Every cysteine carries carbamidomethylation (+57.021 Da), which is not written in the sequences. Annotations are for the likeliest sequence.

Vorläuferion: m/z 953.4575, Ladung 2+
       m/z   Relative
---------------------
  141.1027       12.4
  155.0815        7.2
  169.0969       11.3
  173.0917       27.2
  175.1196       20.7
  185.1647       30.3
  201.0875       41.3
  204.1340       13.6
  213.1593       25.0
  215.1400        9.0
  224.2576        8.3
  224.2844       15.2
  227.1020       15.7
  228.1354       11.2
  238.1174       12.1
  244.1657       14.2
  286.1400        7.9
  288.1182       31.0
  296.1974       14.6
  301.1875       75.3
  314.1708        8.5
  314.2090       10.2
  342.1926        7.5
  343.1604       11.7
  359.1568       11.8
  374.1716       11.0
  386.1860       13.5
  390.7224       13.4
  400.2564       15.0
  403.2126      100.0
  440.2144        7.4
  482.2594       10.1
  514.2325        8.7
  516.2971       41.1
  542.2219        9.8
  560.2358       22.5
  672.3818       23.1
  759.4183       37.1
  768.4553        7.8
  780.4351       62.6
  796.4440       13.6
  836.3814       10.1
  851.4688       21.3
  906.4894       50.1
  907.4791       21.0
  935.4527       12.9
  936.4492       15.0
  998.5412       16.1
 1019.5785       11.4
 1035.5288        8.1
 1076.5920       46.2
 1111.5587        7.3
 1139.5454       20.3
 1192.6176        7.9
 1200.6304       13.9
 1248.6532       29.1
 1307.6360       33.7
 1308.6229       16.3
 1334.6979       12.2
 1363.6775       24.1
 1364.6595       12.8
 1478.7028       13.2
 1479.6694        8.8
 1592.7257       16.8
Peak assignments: 175.1196 -> y1, 403.2126 -> y3, 516.2971 -> y4, 672.3818 -> y6, 759.4183 -> y7, 906.4894 -> y8, 1019.5785 -> y9, 1076.5920 -> y10, 1248.6532 -> y12, 1363.6775 -> y13, 1478.7028 -> y14, 1592.7257 -> y15, 201.0875 -> b2, 314.1708 -> b3, 386.1860 -> y3-NH3, 173.0917 -> a2, 286.1400 -> int(DGL), 343.1604 -> int(LND)
Sequence: AELNDDGDGLFSGVLPMR [0.99]
Precursor mass error: +3.5 ppm
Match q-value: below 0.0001
Measured neutral mass: 1904.900 Da

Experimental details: Species: Streptomyces peucetius subsp. caesius. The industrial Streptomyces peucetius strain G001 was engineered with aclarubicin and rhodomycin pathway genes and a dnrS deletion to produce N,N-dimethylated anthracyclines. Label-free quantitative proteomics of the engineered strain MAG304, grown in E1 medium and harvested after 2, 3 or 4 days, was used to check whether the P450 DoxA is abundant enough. The sample was digested using trypsin. The spectra come from Q Exactive HF, and fragmentation was by HCD.